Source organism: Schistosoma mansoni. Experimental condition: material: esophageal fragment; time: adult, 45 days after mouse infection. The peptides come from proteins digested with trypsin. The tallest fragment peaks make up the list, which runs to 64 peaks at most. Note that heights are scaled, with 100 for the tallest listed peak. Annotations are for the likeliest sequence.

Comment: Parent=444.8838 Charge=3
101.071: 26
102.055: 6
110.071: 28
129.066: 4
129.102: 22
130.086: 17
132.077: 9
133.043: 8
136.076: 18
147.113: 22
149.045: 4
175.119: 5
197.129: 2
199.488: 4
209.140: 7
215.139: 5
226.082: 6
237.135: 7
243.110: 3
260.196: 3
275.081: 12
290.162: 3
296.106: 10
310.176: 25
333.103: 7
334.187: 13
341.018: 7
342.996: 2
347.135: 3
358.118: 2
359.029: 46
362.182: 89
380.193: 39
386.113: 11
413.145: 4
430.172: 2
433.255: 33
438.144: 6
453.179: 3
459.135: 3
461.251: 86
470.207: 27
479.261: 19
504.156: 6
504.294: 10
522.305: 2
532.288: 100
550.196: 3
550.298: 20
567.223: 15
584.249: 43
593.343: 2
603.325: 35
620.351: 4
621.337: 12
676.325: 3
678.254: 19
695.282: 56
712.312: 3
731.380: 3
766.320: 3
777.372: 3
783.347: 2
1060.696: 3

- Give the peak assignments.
  147.113,y1+ +K
310.176,y2+ +Y
470.207,y3+ +C[+57.0215]
584.249,y4+ +N
712.312,y5+ +Q
783.347,y6+ +A
380.193,b3+ +EIH
479.261,b4+ +V
550.298,b5+ +A
621.337,b6+ +A
129.102,y1-H2O+
130.086,y1-NH3+
453.179,y3-NH3+
567.223,y4-NH3+
695.282,y5-NH3+
766.320,y6-NH3+
362.182,b3-H2O+
461.251,b4-H2O+
532.288,b5-H2O+
603.325,b6-H2O+
731.380,b7-H2O+
102.055,a1+
215.139,a2+
522.305,a5+
593.343,a6+
209.140,internal HV-CO
237.135,internal HV
243.110,internal QN
275.081,internal NC[+57.0215]
438.144,internal NC[+57.0215]Y
101.071,imm. Q
110.071,imm. H
133.043,imm. C(cam)
136.076,imm. Y

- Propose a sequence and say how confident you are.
  1. EIHVAAQNC[+57.0215]YK (prob. 0.99)

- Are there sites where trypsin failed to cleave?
  Count: 0.